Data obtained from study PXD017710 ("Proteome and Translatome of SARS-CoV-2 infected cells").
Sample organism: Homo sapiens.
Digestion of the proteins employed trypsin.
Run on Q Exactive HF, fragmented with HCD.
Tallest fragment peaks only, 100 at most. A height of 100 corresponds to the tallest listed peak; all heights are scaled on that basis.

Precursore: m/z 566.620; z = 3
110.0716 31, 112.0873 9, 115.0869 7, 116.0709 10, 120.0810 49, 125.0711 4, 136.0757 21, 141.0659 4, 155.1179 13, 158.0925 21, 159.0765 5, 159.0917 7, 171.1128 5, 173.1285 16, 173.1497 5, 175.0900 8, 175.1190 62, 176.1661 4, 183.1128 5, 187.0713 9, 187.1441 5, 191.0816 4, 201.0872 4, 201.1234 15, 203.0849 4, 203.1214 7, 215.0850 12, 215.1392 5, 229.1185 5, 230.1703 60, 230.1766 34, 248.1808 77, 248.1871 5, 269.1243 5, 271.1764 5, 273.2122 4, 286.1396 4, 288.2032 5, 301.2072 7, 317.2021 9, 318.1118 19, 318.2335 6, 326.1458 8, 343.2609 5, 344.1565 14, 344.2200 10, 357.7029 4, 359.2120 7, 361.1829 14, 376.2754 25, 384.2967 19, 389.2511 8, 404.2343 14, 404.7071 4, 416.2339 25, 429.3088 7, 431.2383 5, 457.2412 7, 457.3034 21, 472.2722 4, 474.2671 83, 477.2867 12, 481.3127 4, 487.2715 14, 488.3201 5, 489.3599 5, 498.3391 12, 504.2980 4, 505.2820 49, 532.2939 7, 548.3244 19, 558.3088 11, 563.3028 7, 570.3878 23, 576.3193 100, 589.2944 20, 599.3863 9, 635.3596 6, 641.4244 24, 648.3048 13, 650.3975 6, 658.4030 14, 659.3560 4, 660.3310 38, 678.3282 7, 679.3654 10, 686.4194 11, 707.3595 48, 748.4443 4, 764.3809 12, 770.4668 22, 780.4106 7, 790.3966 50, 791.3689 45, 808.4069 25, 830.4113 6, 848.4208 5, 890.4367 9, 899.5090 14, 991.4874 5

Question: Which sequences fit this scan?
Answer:
1) (tmt)-SSTAMTVMADLGER [0.99]

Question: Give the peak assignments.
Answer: 112.09 immonium R-NH3, 158.09 y1-NH3, 159.08 internal-AD-CO, 171.11 internal-LG, 173.13 internal-TV-CO, 175.09 internal-AM-CO, 175.12 y1, 183.11 internal-TV-H2O, 187.07 internal-AD, 201.12 internal-TV, 203.08 internal-AM, 229.12 internal-DL, 230.17 whole tag, 286.14 internal-DLG, 317.20 b1, 318.11 internal-MAD, 344.16 y3-NH3, 361.18 y3, 404.23 b2, 457.24 y4-NH3, 474.27 y4, 477.29 a3, 487.27 b3-H2O, 505.28 b3, 548.32 a4, 558.31 b4-H2O, 576.32 b4, 589.29 y5, 660.33 y6, 679.37 a5, 707.36 b5, 780.41 a6, 790.40 b6-H2O, 791.37 y7, 808.41 b6, 890.44 y8, 991.49 y9

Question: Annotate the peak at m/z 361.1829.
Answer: The ion observed at m/z 361.1829 is y3. It represents the last 3 residues (GER), charge 1+.

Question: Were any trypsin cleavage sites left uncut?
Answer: Zero missed sites.